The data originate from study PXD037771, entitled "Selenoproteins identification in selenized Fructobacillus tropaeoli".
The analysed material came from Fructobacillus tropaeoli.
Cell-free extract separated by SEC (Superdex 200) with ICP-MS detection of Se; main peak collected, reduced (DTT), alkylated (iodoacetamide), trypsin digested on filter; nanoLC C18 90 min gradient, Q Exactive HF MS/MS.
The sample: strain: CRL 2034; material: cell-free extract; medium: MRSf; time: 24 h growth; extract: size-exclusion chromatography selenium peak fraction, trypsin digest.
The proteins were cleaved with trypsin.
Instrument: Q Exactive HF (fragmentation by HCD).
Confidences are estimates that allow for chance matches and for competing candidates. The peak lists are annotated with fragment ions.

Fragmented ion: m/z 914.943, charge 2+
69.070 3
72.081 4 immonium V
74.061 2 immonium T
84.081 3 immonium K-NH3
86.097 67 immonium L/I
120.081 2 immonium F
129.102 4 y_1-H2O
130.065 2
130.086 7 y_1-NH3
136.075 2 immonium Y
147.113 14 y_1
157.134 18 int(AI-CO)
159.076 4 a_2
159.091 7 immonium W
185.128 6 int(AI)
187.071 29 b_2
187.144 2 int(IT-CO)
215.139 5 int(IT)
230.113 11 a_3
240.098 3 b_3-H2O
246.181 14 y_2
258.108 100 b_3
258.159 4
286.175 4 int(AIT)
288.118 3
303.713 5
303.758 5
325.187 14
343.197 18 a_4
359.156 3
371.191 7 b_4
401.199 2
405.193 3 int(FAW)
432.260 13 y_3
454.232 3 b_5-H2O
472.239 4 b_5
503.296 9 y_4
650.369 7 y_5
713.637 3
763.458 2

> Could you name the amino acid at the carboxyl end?
It is lysine (K).

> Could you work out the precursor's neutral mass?
1827.871 Da, calculated as (m/z − 1.00728) × 2.

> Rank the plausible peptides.
ADAITDDNSYLFAWVK (99%)